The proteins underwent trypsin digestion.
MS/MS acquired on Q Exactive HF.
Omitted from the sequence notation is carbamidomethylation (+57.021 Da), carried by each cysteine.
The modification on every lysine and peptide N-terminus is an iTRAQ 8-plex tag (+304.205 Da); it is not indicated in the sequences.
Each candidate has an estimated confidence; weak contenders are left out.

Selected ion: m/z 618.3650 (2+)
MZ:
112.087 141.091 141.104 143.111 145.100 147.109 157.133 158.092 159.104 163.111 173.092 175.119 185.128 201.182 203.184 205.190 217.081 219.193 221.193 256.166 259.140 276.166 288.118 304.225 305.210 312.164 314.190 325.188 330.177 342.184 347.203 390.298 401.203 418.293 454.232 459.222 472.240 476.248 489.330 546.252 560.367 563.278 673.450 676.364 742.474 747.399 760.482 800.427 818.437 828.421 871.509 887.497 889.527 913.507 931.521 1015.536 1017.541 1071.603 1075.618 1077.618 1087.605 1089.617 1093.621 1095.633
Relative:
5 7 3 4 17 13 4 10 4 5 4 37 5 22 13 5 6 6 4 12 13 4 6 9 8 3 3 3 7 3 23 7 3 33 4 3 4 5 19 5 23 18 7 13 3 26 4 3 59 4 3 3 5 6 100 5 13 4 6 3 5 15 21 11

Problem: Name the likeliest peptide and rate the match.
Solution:
1. LAAISEATR (99%)

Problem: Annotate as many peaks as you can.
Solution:
175.119	y1+
276.166	y2+
347.203	y3+
476.248	y4+
563.278	y5+
676.364	y6+
747.399	y7+
818.437	y8+
418.293	b1+
489.330	b2+
560.367	b3+
673.450	b4+
760.482	b5+
889.527	b6+
158.092	y1-NH3+
259.140	y2-NH3+
330.177	y3-NH3+
459.222	y4-NH3+
546.252	y5-NH3+
800.427	y8-H2O+
401.203	y8-NH3++
742.474	b5-H2O+
871.509	b6-H2O+
390.298	a1+
157.133	int(AI-CO)
173.092	int(AT)
185.128	int(AI)
217.081	int(SE)
256.166	int(AAI)
288.118	int(SEA)
112.087	imm R-NH3
305.210	whole tag

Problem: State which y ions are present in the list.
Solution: y1, y2, y3, y4, y5, y6, y7 and y8.

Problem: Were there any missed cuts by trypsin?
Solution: No, none.

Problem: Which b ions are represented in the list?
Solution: b1, b2, b3, b4, b5 and b6.

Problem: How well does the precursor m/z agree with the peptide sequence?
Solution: Theoretical m/z = 618.3667, thus error = -2.7 ppm.